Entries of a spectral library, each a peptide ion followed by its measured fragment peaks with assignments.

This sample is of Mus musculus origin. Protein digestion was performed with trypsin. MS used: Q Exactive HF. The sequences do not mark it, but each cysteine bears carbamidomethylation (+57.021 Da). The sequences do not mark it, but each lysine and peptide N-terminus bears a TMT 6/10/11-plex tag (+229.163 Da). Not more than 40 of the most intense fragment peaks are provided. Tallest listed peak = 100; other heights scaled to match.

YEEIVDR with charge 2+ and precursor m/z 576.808
120.081[13]; 136.076[17] [Imm-Y]; 158.056[5]; 158.093[16] [y1-NH3]; 175.119[90] [y1]; 175.156[5]; 176.160[8]; 185.165[5];
187.144[5]; 188.160[12]; 201.123[5]; 215.139[4]; 230.170[100] [tag ion]; 253.093[5]; 259.093[9] [int EE]; 273.119[9] [y2-NH3];
317.202[4]; 365.238[9] [a1]; 372.176[4] [int EEI]; 372.187[4] [y3-NH3]; 376.275[39]; 393.233[11] [b1]; 405.719[15]; 422.156[6];
445.261[16]; 494.281[6] [a2]; 502.299[9] [y4]; 522.276[19] [b2]; 530.350[6]; 558.345[13]; 623.323[16] [a3]; 631.340[6] [y5];
651.318[58] [b3]; 736.408[6] [a4]; 760.384[4] [y6]; 764.403[24] [b4]; 923.445[5]; 977.458[5]; 994.484[9]; 995.484[18]
Confidence in the match: almost certain, 98%

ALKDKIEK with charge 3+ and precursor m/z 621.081
120.081[5]; 136.076[5]; 157.061[4]; 158.130[4]; 158.136[5]; 159.092[14]; 159.133[10]; 173.150[4];
175.119[13]; 175.157[4]; 176.160[8]; 185.092[4]; 188.160[12]; 230.170[100] [tag ion]; 273.212[6] [a1]; 301.207[8] [b1];
301.244[5]; 329.238[5]; 331.217[4]; 369.727[6]; 376.276[26] [y1]; 488.334[11] [y4++]; 505.319[7] [y2]; 572.361[4];
588.848[7]; 629.382[7]; 646.362[5]; 685.428[4]; 752.489[5]; 816.537[4]; 818.535[5]; 843.543[4];
852.056[21]; 852.557[29]; 861.452[13]; 886.577[8] [b4]; 1082.623[4]; 1083.620[6]; 1544.977[10]; 1546.978[11]
Confidence in the match: almost certain, 98%

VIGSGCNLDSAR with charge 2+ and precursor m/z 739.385
133.043[3] [Imm-C(cam)]; 158.093[13] [y1-NH3]; 159.077[4] [int SA]; 173.150[5]; 175.119[33] [y1]; 176.160[6]; 186.153[7]; 188.160[6];
228.134[3] [int NL]; 229.130[5] [y2-NH3]; 229.167[4]; 230.170[100] [tag ion]; 246.156[4] [y2]; 275.081[4] [int CN]; 301.244[33] [a1]; 315.178[3] [y3-H2O];
316.161[5] [y3-NH3]; 328.254[3]; 329.239[41] [b1]; 333.188[61] [y3]; 374.224[3]; 376.276[5]; 414.328[3] [a2]; 442.323[13] [b2];
448.215[4] [y4]; 499.344[8] [b3]; 561.299[4] [y5]; 572.214[3]; 586.377[7] [b4]; 643.398[9] [b5]; 775.433[4] [a6]; 803.429[6] [b6];
892.395[4] [y8]; 917.471[10] [b7]; 1036.448[12] [y10]; 1145.584[6] [b9]; 1149.532[17] [y11]; 1248.599[4]; 1319.638[10]; 1322.647[13]
Confidence in the match: almost certain, 99%

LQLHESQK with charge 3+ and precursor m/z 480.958
175.157[2]; 176.160[3]; 188.160[5]; 211.923[4]; 223.155[2]; 229.167[4]; 230.170[59] [tag ion]; 239.114[3] [int HE-CO];
249.098[3] [int HE-H2O]; 267.109[6] [int HE]; 315.260[10] [a1]; 343.254[34] [b1]; 347.234[17]; 360.281[12]; 361.232[7] [b4++]; 376.276[36] [y1];
403.250[3]; 411.227[2]; 413.799[3]; 425.753[3] [b5++]; 429.238[2] [y5++]; 431.246[11]; 443.318[11] [a2]; 447.313[6];
470.310[4]; 471.313[100] [b2]; 487.308[8] [y2-NH3]; 504.335[11] [y2]; 534.291[7]; 556.402[22] [a3]; 562.286[15]; 584.397[52] [b3];
587.373[3]; 591.367[27] [y3]; 610.377[4]; 702.398[5] [y4-H2O]; 720.409[16] [y4]; 721.454[2] [b4]; 804.469[3]; 857.470[2] [y5]
Confidence in the match: almost certain, 99%